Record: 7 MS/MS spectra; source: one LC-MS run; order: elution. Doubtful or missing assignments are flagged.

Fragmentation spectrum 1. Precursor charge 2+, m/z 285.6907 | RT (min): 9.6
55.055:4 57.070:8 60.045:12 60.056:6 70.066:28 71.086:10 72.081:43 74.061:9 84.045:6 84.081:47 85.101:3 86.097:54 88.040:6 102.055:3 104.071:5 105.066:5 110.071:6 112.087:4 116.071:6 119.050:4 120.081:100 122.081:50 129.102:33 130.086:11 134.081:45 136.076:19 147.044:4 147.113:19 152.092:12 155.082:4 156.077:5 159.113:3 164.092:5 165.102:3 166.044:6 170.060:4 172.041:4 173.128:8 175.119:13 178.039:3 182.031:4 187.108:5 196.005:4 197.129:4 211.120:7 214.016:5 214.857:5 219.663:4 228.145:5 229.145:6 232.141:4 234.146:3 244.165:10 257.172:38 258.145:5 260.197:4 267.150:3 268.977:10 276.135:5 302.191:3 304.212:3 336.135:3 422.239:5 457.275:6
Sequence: no peptide assigned

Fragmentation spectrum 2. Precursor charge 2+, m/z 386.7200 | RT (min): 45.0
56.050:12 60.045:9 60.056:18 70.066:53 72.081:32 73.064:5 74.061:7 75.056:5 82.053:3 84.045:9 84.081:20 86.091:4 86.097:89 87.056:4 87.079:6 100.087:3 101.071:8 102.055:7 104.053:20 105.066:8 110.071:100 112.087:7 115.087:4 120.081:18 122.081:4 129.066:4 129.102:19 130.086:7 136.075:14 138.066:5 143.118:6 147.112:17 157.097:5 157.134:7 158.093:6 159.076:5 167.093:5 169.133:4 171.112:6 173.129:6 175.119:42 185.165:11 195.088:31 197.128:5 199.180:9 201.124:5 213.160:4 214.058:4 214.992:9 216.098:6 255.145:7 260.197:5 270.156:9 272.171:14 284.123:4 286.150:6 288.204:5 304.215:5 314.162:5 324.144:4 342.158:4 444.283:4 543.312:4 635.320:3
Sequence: not identified

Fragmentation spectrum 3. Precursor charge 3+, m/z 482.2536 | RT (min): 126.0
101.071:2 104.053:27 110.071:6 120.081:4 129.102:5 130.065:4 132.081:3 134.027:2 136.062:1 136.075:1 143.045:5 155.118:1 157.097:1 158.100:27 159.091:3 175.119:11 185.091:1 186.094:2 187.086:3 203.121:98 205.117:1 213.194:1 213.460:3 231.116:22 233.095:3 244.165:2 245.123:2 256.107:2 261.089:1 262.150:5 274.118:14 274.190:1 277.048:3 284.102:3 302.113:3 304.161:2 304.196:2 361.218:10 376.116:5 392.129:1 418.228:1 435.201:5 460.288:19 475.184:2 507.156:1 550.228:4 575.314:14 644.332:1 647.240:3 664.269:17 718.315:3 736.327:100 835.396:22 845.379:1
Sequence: not identified

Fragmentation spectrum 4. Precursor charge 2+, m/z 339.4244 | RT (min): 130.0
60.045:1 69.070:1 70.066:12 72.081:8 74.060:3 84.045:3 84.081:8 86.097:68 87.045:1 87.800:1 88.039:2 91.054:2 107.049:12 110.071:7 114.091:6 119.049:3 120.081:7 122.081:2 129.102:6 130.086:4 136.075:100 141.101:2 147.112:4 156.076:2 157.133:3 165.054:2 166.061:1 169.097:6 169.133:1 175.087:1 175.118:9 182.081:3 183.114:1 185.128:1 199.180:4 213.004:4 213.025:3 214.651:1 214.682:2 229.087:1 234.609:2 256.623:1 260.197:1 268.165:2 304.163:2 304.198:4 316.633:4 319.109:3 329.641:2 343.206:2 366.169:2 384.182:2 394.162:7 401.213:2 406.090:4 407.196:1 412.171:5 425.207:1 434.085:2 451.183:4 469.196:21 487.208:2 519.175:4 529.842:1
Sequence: no confident match

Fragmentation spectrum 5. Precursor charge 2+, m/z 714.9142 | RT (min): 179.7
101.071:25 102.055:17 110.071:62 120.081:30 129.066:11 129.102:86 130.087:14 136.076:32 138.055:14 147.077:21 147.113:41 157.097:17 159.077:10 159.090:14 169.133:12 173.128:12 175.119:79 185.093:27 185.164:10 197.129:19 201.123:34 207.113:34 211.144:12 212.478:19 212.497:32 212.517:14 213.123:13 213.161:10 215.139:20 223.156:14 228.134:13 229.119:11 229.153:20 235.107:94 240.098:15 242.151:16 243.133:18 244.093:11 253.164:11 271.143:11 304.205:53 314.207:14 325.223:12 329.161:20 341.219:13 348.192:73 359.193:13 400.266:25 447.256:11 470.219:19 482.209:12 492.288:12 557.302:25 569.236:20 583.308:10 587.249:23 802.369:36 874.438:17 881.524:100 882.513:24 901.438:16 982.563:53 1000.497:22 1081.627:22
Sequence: SFLVTPVKPAVDR
How sure: good
Calculated mass: 1427.8136 Da | Bonds covered: 6 of 12 | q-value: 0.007
Annotation:
y1: 175.12
y5: 557.30
y8: 881.52
y9: 982.56
y10: 1081.63
b2: 235.11
b3: 348.19
b4: 447.26
a2: 207.11
internal-LVT: 314.21
internal-PVK: 325.22
F immonium: 120.08

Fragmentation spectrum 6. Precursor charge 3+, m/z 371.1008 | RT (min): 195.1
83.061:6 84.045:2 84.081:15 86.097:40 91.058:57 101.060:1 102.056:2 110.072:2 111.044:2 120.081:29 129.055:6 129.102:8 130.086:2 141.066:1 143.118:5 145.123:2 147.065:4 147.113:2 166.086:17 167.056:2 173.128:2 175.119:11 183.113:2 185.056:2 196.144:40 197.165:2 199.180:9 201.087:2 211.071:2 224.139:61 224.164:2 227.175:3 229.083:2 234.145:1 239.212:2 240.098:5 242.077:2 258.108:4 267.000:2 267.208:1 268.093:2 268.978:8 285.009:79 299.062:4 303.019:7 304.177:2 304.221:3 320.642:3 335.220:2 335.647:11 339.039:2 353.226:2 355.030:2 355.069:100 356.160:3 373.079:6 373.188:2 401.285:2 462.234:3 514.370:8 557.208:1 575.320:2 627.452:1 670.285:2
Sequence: no peptide assigned

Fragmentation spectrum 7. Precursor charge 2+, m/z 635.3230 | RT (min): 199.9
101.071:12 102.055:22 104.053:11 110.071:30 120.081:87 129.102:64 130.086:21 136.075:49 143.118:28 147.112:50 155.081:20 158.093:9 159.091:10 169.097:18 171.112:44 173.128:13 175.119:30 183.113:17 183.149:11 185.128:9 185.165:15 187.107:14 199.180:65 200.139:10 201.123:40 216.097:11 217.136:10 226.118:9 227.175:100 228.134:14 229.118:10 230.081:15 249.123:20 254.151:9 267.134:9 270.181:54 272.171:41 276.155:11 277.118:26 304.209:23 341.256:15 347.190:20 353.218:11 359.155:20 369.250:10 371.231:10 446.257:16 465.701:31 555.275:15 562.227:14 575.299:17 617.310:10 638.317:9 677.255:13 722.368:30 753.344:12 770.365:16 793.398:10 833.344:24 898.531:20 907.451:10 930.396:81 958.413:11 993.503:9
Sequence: LLLPGVDC[Carboxymethyl]EPR
How sure: fair
Annotation:
y1: 175.12
y2: 272.17
y4: 562.23
y5: 677.26
y7: 833.34
y8: 930.40
y8(2+): 465.70
b2: 227.18
y1-NH3: 158.09
a2: 199.18
internal-PGV: 254.15
E immonium: 102.06

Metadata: Organisms in this study: Callithrix jacchus and Mus musculus. Experimental condition: health: normal; time: adult; extract: postsynaptic density fraction. The enzyme used for digestion was trypsin. Instrument: Q Exactive HF-X, HCD.